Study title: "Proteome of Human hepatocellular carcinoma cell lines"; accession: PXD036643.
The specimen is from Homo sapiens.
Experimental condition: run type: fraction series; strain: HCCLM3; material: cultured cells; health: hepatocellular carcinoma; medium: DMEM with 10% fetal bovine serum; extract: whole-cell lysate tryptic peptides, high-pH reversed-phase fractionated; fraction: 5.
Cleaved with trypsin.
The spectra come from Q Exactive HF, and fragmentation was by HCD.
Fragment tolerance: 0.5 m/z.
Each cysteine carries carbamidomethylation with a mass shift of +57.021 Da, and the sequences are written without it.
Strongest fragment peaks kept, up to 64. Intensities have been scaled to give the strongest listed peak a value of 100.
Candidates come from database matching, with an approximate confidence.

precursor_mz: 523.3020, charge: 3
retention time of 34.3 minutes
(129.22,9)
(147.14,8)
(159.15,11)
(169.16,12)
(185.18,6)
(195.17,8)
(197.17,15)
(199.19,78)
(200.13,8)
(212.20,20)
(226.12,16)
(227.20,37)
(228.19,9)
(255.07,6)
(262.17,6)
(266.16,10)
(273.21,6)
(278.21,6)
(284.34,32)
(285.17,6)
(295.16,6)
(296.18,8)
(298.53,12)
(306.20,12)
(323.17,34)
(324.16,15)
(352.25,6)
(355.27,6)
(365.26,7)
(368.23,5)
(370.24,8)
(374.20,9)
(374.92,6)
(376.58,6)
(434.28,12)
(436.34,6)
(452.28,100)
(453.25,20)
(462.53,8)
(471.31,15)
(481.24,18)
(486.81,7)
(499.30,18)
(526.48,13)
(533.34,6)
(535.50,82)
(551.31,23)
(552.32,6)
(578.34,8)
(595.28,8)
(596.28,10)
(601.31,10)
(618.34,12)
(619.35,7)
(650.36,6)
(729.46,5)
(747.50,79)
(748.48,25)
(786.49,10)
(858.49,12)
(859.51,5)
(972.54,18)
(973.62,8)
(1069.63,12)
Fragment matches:
266.16 → y4++
972.54 → y8
486.81 → y8++
1069.63 → y9 +P
535.50 → y9++
499.30 → b5
596.28 → b6 +P
355.27 → b7++ +I
526.48 → y9-H2O++
169.16 → b2-NH3
481.24 → b5-H2O
578.34 → b6-H2O
370.24 → a4
471.31 → a5
973.62 → y8 M+1
Possible sequences:
#1 QGIVTPIEAQTRVR (fairly high, 90%)
Modifications: none
Backbone bonds with an ion: 4 of 13
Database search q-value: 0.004
Protein match: RNA-binding protein 10 (RBM10, P98175)
Organism: Homo sapiens
Neutral mass: 1566.884 Da